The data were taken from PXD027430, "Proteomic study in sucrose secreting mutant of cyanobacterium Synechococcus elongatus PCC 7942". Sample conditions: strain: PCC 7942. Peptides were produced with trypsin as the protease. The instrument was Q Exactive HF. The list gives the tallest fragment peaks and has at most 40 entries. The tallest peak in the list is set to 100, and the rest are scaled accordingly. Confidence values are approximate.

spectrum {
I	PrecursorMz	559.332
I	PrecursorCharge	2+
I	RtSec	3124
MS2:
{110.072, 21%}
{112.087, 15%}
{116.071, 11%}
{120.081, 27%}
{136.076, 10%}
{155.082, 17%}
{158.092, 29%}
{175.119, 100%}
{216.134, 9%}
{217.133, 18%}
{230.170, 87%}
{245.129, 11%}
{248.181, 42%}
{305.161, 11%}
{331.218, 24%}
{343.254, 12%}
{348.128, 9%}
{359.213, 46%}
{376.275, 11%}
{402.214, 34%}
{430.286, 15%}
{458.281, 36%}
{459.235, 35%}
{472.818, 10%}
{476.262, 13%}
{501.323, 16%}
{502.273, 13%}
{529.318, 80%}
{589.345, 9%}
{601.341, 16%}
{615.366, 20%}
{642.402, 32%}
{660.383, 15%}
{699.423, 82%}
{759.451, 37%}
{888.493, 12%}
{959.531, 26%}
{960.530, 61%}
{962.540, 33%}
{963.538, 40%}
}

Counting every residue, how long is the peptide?
Number of residues: 8.

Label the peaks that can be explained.
175.119: y1 +R
476.262: y4 +GPF
589.345: y5 +L
660.383: y6 +A
759.451: y7 +V
359.213: b1 +[TMT6plex]-E
458.281: b2 +V
529.318: b3 +A
642.402: b4 +L
699.423: b5 +G
158.092: y1-NH3
305.161: y2-NH3
402.214: y3-NH3
459.235: y4-NH3
331.218: a1
430.286: a2
501.323: a3
155.082: int. GP
217.133: int. PF-CO
245.129: int. PF
112.087: R-NH3 immonium
120.081: F immonium
230.170: tag ion

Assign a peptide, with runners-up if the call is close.
[TMT6plex]-EVALGPFR, 99%

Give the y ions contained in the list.
y1, y4, y5, y6 and y7.

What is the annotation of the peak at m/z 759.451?
m/z 759.451 represents y7, namely the last 7 residues (VALGPFR), charge 1+.

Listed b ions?
b1, b2, b3, b4 and b5.